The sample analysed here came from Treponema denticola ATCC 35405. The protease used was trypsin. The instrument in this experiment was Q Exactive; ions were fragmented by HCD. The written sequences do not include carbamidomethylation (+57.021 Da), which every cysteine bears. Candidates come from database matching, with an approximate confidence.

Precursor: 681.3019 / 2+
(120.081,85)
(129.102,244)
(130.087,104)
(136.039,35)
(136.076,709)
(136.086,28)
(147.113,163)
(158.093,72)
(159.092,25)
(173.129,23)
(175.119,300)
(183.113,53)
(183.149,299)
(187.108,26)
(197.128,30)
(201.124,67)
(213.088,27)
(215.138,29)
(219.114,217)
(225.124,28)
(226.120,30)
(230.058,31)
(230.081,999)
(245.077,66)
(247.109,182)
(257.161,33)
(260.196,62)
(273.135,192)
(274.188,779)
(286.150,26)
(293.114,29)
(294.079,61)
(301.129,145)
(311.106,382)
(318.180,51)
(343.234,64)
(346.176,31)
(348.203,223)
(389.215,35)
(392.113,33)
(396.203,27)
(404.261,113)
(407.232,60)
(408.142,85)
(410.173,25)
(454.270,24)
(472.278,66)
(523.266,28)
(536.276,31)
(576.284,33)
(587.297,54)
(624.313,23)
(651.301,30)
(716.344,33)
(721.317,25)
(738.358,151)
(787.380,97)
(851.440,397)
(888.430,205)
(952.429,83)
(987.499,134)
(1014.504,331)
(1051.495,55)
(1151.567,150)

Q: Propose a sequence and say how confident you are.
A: YM(ox)VTAEDEM(ox)LK (99%)

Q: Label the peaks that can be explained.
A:
m/z 129.102: y1-H2O
m/z 130.087: y1-NH3
m/z 136.076: Y immonium
m/z 147.113: y1
m/z 247.109: b2-CH4SO
m/z 260.196: y2
m/z 311.106: b2
m/z 343.234: y3-CH4SO
m/z 346.176: b3-CH4SO
m/z 392.113: int DEM(ox)
m/z 407.232: y3
m/z 410.173: b3
m/z 472.278: y4-CH4SO
m/z 536.276: y4
m/z 651.301: y5
m/z 716.344: y6-CH4SO
m/z 787.380: y7-CH4SO
m/z 888.430: y8-CH4SO
m/z 952.429: y8
m/z 987.499: y9-CH4SO
m/z 1051.495: y9

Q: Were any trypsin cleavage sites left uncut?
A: No site was missed.

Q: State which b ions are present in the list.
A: b2 and b3.